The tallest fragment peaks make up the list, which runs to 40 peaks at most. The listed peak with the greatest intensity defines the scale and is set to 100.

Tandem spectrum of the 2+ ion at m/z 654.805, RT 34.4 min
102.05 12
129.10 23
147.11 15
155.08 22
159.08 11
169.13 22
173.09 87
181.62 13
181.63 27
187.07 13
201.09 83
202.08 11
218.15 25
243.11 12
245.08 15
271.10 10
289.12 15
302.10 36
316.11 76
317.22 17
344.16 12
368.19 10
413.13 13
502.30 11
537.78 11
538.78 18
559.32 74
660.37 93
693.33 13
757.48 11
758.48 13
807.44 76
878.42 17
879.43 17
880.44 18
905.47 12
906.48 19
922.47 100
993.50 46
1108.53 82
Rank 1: AEDADFTGGQVAK
Estimated probability: 0.99
Runners-up: -
Matched intensity: 76%; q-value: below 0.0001; Neutral mass: 1307.595 Da; Residues whose order the peaks leave open: A1-E2, G9-Q10
Interpreted peaks:
102.05 12 Imm-E
129.10 23 y1-H2O
147.11 15 y1
155.08 22 n/a
159.08 11 int TG
169.13 22 n/a
173.09 87 a2
181.62 13 n/a
181.63 27 n/a
187.07 13 int DA
201.09 83 b2
202.08 11 n/a
218.15 25 y2
243.11 12 int GGQ
245.08 15 int ED
271.10 10 n/a
289.12 15 n/a
302.10 36 int DAD
316.11 76 b3
317.22 17 y3
344.16 12 int TGGQ
368.19 10 n/a
413.13 13 n/a
502.30 11 y5
537.78 11 n/a
538.78 18 n/a
559.32 74 y6
660.37 93 y7
693.33 13 n/a
757.48 11 n/a
758.48 13 n/a
807.44 76 y8
878.42 17 n/a
879.43 17 n/a
880.44 18 n/a
905.47 12 n/a
906.48 19 n/a
922.47 100 y9
993.50 46 y10
1108.53 82 y11

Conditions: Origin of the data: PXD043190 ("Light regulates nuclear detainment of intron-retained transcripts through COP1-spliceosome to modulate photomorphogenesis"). The sample is from Arabidopsis thaliana. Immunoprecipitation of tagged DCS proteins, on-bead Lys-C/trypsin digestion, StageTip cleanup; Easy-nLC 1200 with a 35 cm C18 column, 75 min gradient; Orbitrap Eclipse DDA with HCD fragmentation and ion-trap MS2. The sample: genotype: DCS2 overexpression (YFP tag); treatment: immunoprecipitation bait DCS2 (YFP tag). Digest: trypsin. The fragmentation method was HCD.